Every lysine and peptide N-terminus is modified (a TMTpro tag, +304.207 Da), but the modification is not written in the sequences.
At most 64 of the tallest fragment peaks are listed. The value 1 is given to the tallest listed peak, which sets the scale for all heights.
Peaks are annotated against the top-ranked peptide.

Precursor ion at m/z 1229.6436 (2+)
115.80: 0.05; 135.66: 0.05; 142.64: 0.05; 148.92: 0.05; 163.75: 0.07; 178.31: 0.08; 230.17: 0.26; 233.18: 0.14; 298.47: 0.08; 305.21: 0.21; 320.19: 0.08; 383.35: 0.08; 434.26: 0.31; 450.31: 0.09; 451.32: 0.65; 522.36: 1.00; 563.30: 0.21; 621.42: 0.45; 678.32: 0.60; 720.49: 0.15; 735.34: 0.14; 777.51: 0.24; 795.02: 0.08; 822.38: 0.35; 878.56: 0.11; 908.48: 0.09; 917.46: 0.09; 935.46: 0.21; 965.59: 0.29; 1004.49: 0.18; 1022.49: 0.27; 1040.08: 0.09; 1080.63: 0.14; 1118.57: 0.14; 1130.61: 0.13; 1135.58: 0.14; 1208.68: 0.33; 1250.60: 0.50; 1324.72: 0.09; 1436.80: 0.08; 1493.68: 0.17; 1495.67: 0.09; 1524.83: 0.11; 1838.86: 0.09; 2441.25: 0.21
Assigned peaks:
mz,ion
305.21,intact tag
434.26,b1
451.32,y1
522.36,y2
563.30,b2
621.42,y3
678.32,b3
720.49,y4
735.34,b4
777.51,y5
822.38,b5
878.56,y6
917.46,b6-H2O
935.46,b6
965.59,y7
1004.49,b7-H2O
1022.49,b7
1080.63,y8
1135.58,b8
1208.68,y10
1250.60,b9
1436.80,y12
1493.68,b12
Best candidate: EEDGSLSLDGADSTGVVAK
Assignment confidence: high
Modifications: only the fixed ones | Chemical formula: C91[13C]14H174N22[15N]4O40 | Calculated mass: 2457.2732 Da | Bond coverage: 17 of 18 | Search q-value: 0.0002 | Species: Mus musculus | Neutral mass: 2457.273 Da | Residues the ladder does not order: G10-A11

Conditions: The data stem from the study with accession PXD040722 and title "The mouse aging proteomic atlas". Organism of origin: Mus musculus. Sample details: strain: C57BL/6J; genotype: wild type; mixed in run: ages 6, 15, 24 and 30 months. The digesting enzyme was trypsin. Data were collected on Orbitrap Fusion Lumos.